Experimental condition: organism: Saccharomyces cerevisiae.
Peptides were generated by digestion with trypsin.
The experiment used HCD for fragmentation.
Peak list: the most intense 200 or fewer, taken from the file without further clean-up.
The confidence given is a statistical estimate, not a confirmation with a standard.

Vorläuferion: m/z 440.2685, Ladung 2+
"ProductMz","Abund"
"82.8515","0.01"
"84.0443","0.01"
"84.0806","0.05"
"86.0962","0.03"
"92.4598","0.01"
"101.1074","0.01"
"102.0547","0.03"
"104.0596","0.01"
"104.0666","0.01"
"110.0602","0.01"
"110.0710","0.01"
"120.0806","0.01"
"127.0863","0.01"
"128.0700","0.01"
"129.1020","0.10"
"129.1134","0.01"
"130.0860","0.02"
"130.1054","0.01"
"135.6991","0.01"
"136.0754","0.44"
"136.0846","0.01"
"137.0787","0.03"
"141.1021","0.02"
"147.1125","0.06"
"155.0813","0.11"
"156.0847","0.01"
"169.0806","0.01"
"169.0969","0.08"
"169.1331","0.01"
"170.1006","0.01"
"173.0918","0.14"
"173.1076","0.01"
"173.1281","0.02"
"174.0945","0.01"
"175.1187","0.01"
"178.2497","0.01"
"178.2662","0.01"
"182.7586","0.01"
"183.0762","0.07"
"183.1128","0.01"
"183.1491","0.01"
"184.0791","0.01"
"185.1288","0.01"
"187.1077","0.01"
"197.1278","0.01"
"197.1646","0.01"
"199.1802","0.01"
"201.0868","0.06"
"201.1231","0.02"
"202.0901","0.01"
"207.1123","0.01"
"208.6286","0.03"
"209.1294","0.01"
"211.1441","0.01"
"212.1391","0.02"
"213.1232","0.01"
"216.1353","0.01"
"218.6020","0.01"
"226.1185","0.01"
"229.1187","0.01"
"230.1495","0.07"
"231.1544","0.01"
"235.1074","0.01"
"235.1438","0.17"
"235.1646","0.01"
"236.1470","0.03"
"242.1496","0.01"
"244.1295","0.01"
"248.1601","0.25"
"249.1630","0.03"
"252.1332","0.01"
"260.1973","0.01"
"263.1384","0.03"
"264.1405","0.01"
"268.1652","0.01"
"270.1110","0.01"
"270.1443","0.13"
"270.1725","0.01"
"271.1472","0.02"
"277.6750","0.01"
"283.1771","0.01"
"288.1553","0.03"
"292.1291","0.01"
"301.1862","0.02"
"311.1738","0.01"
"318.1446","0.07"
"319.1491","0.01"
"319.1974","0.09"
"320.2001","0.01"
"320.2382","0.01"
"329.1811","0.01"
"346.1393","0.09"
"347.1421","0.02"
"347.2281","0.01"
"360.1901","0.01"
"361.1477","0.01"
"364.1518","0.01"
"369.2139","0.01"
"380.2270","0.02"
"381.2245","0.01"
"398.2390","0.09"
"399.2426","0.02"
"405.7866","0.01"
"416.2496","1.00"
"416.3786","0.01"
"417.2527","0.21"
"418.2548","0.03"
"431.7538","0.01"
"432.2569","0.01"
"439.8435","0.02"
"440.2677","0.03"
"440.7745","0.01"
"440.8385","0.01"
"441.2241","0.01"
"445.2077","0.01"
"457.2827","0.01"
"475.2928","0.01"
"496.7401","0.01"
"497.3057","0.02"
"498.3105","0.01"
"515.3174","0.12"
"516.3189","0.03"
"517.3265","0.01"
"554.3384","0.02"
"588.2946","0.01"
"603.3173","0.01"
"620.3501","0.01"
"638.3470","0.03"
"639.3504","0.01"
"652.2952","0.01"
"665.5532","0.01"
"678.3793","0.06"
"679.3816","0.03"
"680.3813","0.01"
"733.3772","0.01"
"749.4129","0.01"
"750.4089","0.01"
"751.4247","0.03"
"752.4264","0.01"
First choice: KLYQSLK [moderate]; or KLINYTK [very weak]
Observed mass: 878.522 Da
Identified fragments (top candidate):
- y1, 147.11
- y2, 260.20
- y3, 347.23
- y4, 475.29
- y5, 638.35
- y6, 751.42
- b5, 620.35
- y1-H2O, 129.10
- y1-NH3, 130.09
- y4-H2O, 457.28
- b5-NH3, 603.32
- a1, 101.11
- precursor-NH3++, 431.75
- precursor++, 440.27
- Q-NH3 immonium, 84.04
- K-NH3 immonium, 84.08
- L/I immonium, 86.10
- Y immonium, 136.08
- y1-H2O isotope, 130.11
- Y immonium isotope, 137.08
- precursor-NH3++ isotope, 432.26
- y5 isotope, 639.35
- y6 isotope, 752.43
Further peaks fit a co-eluting peptide: EAYVPATK/2 at m/z 439.73, with b2 201.09, y2 248.16, y3 319.20, b3 364.15, y4 416.25, y5 515.32, y6 678.38